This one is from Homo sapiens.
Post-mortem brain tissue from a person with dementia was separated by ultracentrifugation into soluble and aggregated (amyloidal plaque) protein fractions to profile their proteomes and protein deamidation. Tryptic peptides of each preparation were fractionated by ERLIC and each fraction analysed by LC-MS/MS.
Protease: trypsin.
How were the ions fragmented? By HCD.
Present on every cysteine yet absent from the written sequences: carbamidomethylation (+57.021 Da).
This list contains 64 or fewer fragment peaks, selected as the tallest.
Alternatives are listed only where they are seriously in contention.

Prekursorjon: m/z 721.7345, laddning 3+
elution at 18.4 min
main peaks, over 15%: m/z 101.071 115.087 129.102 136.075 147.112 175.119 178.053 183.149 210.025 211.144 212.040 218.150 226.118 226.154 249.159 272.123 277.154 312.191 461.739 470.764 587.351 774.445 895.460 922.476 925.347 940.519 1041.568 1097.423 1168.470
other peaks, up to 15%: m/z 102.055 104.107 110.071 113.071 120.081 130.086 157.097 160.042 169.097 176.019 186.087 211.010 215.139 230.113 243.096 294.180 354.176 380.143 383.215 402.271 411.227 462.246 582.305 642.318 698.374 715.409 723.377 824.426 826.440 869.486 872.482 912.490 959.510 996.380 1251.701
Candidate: RLKEQ(+0.98)GQAPITPQQGQALAK
Probability correct: 60%
Not ruled out: RLKEQGQ(+0.98)APITPQQGQALAK, probability 30%
Protein match: Rho-related GTP-binding protein RhoG (RHOG, P84095)
Neutral mass: 2162.182 Da
Fragment annotation (first sequence):
m/z 101.071: imm. Q
m/z 102.055: imm. E
m/z 129.102: y1-H2O
m/z 130.086: y1-NH3
m/z 147.112: y1
m/z 218.150: y2
m/z 294.180: y6(2+)
m/z 312.191: internal PIT
m/z 354.176: internal PQQ
m/z 402.271: y4
m/z 462.246: y9-NH3(2+)
m/z 470.764: y9(2+)
m/z 587.351: y6
m/z 715.409: y7
m/z 824.426: b7-NH3
m/z 826.440: y8-NH3
m/z 895.460: b8-NH3
m/z 912.490: b8
m/z 940.519: y9
m/z 1041.568: y10
m/z 1251.701: y12